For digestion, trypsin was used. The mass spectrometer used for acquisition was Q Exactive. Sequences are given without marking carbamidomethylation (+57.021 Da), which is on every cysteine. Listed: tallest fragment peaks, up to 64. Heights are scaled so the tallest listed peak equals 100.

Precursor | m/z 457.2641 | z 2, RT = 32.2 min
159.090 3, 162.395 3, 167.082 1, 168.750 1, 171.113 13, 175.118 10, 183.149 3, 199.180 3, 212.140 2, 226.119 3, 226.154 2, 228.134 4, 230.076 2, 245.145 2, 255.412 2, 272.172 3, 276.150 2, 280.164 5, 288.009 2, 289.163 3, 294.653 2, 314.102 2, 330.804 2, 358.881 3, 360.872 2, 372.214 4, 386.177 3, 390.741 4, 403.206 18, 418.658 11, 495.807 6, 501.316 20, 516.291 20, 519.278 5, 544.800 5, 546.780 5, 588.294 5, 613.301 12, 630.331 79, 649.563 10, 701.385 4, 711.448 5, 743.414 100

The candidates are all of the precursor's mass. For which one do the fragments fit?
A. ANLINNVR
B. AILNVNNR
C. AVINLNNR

Best fit: C
Tally of matched b and y ions: 1 for A, 3 for B and 8 for C.

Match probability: 0.99
What each peak is: y1 +R at 175.118, y2 +N at 289.163, y3 +N at 403.206, y4 +L at 516.291, y5 +N at 630.331, y6 +I at 743.414, y6++ at 372.214, b2 +AV at 171.113, y3-NH3 at 386.177, y5-NH3 at 613.301, IN internal at 228.134